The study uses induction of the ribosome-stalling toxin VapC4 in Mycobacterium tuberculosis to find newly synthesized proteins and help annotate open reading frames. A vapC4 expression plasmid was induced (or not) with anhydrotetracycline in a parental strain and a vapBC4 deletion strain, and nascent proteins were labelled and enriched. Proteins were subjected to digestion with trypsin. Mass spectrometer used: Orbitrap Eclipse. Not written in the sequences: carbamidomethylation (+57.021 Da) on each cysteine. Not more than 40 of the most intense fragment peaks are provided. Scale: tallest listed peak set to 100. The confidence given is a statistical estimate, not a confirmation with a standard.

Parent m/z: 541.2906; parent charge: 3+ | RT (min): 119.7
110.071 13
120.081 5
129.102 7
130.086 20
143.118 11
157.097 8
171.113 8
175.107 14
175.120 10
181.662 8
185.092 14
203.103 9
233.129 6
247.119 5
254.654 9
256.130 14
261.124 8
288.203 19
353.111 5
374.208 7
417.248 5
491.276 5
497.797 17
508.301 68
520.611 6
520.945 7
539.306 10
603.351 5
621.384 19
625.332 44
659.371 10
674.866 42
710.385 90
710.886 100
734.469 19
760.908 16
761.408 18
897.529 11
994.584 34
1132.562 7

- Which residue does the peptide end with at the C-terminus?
  Arginine (R).

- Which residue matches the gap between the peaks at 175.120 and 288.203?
  Observed 113.083, residue mass 113.084, matched to leucine or isoleucine (L/I).

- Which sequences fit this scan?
  * TTAVGDRYVLEELR (99%)

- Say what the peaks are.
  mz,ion
175.120,y1
288.203,y2
417.248,y3
659.371,y5
539.306,y8++
625.332,y10++
674.866,y11++
710.385,y12++
760.908,y13++
203.103,b2
185.092,b2-H2O
256.130,b3-H2O
175.107,a2
129.102,internal VG-CO
157.097,internal VG
710.886,y12++ 13C
761.408,y13++ 13C
Further peaks fit a co-eluting peptide: VAQGDSAPYLLPHVR [z=3] - b2 171.113, y4 508.301, y5 621.384, y6 734.469, y7 897.529, y8 994.584